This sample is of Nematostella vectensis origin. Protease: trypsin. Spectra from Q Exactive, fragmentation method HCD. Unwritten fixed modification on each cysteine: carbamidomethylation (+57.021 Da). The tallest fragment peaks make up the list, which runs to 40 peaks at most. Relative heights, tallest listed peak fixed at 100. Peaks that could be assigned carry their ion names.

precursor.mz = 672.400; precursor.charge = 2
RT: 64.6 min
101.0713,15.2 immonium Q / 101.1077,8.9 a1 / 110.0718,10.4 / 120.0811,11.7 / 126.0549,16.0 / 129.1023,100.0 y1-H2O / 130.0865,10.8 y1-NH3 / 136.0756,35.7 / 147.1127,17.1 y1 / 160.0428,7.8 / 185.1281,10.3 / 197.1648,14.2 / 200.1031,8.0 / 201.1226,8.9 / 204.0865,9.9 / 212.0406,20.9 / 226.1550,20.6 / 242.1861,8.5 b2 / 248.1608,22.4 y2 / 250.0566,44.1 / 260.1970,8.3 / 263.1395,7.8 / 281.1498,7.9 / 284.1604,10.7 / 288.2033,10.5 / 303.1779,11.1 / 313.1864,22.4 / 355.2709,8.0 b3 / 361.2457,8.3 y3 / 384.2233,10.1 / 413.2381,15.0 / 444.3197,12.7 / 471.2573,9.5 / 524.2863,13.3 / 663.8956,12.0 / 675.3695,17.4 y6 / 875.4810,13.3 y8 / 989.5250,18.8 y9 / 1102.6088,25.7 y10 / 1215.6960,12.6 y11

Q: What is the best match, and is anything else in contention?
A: {"KLLNSIGQELTK": 0.99}

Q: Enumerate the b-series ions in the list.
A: b2 and b3.

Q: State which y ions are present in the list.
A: y1, y2, y3, y6, y8, y9, y10 and y11.

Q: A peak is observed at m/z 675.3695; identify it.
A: The m/z 675.3695 peak is y6, meaning the last 6 residues (GQELTK), charge 1+.